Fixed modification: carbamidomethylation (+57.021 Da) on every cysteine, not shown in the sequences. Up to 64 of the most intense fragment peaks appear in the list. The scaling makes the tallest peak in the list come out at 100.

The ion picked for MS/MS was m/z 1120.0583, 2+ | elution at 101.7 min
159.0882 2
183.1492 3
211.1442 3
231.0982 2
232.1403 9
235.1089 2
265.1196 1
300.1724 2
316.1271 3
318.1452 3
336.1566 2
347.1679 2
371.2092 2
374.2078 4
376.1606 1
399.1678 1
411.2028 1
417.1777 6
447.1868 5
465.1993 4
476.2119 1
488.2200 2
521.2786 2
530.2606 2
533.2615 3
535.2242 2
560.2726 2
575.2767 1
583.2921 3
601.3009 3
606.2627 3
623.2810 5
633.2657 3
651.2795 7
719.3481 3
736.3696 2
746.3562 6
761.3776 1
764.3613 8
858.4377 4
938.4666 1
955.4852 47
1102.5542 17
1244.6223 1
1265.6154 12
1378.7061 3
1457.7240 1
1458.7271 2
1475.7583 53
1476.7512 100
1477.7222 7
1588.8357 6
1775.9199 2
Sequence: AYTEWLPIYFPPSVVEDGR (firm, 99%)
Theoretical neutral mass: 2238.0997 Da
Error: +1.0 ppm
Share of listed intensity explained: 63%
Bonds covered: 15 of 18
Protein match: Macro domain-containing protein (SMACR_03037, A0A8S8ZV40)
Observed mass: 2238.102 Da
Order not shown by the fragments: A1-Y2, S13-V14, G18-R19
Identified fragments: 183.15 [int LP-28] | 211.14 [int LP] | 231.10 [int TE] | 232.14 [y2] | 235.11 [b2] | 265.12 [int YT] | 300.17 [int WL] | 316.13 [int EW] | 318.15 [b3-18] | 336.16 [b3] | 347.17 [y3] | 374.21 [int PIY] | 399.17 [int TEW-18] | 417.18 [int TEW] | 447.19 [b4-18] | 465.20 [b4] | 476.21 [y4] | 521.28 [int PIYF] | 530.26 [int TEWL] | 575.28 [y5] | 623.28 [a5] | 633.27 [b5-18] | 651.28 [b5] | 736.37 [a6] | 746.36 [b6-18] | 761.38 [y7] | 764.36 [b6] | 858.44 [y8] | 938.47 [y9-17] | 955.49 [y9] | 1102.55 [y10] | 1265.62 [y11] | 1378.71 [y12] | 1458.73 [y13-17] | 1475.76 [y13] | 1588.84 [y14]

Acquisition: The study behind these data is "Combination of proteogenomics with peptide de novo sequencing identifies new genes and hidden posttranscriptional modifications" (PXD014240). Organism: Sordaria macrospora. Experimental condition: strain: R19027 (wild type); genotype: wild type; genome: PRJNA391581; material: mycelium; time: 7 days; medium: BMM liquid medium; method: trypsin digestion, pH 8. The peptides result from digestion with trypsin.